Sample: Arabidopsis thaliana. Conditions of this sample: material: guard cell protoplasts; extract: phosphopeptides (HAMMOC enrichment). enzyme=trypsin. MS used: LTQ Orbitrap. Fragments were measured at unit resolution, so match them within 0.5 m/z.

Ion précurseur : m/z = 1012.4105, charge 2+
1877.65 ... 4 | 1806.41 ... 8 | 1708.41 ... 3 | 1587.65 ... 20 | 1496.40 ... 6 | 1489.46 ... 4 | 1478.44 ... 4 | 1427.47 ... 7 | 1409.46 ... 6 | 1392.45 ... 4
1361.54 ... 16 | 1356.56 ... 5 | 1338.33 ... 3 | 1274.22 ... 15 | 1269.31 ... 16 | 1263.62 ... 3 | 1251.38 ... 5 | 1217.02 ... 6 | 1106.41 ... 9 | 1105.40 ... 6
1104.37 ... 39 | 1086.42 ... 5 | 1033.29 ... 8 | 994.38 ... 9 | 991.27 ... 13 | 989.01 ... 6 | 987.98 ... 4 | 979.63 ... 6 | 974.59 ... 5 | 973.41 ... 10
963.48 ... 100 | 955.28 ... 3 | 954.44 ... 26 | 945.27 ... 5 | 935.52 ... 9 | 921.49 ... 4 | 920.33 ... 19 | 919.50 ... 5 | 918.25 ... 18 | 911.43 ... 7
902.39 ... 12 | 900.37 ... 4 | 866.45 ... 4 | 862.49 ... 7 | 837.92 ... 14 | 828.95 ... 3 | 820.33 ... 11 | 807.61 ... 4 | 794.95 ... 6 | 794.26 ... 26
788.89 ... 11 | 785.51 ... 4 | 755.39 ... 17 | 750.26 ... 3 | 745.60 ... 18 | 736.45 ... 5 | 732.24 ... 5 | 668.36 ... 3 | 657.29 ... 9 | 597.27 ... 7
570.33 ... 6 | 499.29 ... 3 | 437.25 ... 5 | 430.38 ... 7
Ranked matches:
1. SDFSPESGIADYSAS[Phospho]PDAK, probability 0.99
Calculated monoisotopic mass: 2022.8096 Da
Precursor mass error: -1.5 ppm
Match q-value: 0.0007
Neutral mass: 2022.806 Da
Order not fixed by the main ion series: S1-D2, P5-E6, G8-I9, P16-D17
Fragment assignments:
430.38 y4
597.27 y5
668.36 y6
755.39 y7
918.25 y8
1033.29 y9
1104.37 y10
1274.22 y12
1361.54 y13
1587.65 y15
794.26 y15^2+
837.92 y16^2+
911.43 y17^2+
437.25 b4
750.26 b7
920.33 b9
991.27 b10
1106.41 b11
1269.31 b12
1356.56 b13
1427.47 b14
1806.41 b17
1877.65 b18
499.29 y5-H3PO4
570.33 y6-H3PO4
657.29 y7-H3PO4
820.33 y8-H3PO4
900.37 y8-H2O
935.52 y9-H3PO4
1086.42 y10-H2O
1263.62 y13-H3PO4
1392.45 y14-H3PO4
1489.46 y15-H3PO4
788.89 y16-H3PO4^2+
862.49 y17-H3PO4^2+
732.24 b7-H2O
973.41 b10-H2O
1251.38 b12-H2O
1338.33 b13-H2O
1409.46 b14-H2O
1496.40 b15-H3PO4
745.60 y14^2+ or y15-H3PO4^2+
902.39 b9-H2O or y17-H2O^2+
963.48 parent-H3PO4^2+
921.49 b9 13C
974.59 b10-H2O 13C
1105.40 y10 13C